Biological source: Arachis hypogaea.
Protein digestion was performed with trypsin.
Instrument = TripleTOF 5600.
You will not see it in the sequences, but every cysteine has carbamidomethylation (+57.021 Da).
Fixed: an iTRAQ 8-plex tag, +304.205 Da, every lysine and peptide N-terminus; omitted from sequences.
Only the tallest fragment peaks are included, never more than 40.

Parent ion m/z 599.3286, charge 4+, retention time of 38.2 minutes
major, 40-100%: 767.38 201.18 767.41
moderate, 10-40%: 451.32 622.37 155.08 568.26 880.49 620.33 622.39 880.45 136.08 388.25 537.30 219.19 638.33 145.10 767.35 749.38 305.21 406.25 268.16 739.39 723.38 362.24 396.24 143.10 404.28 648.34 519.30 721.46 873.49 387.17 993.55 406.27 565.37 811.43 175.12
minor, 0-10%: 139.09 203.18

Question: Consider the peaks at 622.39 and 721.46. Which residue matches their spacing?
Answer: Peak-to-peak difference 99.07; matches valine (V), residue mass 99.07.

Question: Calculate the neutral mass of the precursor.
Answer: Take the m/z, subtract 1.00728, multiply what remains by 4, and you get 2393.285 Da.

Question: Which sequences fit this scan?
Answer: TMTEIIPGLQGDIVGNK
Confidence: 99%

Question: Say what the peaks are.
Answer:
451.32,y1
537.30,b2
565.37,y2
620.33,b3-H2O
622.39,y3
721.46,y4
749.38,b4-H2O
767.38,b4
880.49,b5
993.55,b6

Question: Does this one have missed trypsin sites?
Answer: No site was missed.